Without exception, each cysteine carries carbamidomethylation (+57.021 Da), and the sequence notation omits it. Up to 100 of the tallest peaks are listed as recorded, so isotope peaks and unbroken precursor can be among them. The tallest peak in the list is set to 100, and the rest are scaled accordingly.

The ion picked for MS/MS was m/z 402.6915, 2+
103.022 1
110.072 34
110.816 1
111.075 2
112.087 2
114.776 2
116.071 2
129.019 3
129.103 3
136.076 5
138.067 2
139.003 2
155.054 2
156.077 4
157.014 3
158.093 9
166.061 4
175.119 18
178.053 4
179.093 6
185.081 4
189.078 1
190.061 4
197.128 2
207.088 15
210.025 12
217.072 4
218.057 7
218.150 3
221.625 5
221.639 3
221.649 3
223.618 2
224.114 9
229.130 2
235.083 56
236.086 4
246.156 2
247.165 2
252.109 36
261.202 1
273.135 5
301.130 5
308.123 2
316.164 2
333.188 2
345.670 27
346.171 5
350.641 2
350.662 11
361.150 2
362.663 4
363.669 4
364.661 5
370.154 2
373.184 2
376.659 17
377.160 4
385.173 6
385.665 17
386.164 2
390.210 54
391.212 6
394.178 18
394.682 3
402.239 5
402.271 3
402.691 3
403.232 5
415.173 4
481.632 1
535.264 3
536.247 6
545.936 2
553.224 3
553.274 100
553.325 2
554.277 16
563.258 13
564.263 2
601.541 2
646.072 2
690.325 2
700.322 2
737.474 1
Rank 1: NHYGSAR
Certainty: 0.99
Alternative assignments: -
Calculated monoisotopic mass: 803.3674 Da | Error: +1.2 ppm | Explained intensity: 66% | Bonds covered: 6 of 6 | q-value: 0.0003 | Protein match: Filaggrin (FLG, P20930) | Taxon: Homo sapiens | Observed mass: 803.368 Da
Matched peaks: 175.119 (y1); 246.156 (y2); 333.188 (y3); 390.210 (y4); 553.274 (y5); 345.670 (y6++); 252.109 (b2); 415.173 (b3); 158.093 (y1-NH3); 229.130 (y2-NH3); 316.164 (y3-NH3); 373.184 (y4-NH3); 535.264 (y5-H2O); 536.247 (y5-NH3); 235.083 (b2-NH3); 224.114 (a2); 394.178 (p-NH3++); 402.691 (p++); 273.135 (internal HY-CO); 301.130 (internal HY); 308.123 (internal YGS); 110.072 (Imm-H); 112.087 (Imm-R-NH3); 136.076 (Imm-Y); 111.075 (Imm-H isotope); 236.086 (b2-NH3 isotope); 346.171 (y6++ isotope); 391.212 (y4 isotope); 394.682 (p-NH3++ isotope); 554.277 (y5 isotope)

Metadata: The sample derives from Homo sapiens. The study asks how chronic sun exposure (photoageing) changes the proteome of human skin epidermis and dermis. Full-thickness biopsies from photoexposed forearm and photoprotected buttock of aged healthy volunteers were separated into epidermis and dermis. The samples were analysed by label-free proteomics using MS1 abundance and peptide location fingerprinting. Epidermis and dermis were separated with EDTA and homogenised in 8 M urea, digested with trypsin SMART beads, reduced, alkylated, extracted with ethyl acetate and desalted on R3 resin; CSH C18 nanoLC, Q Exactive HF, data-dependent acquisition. Sample conditions: material: skin epidermis. The proteins underwent trypsin digestion. Fragmentation was carried out by HCD.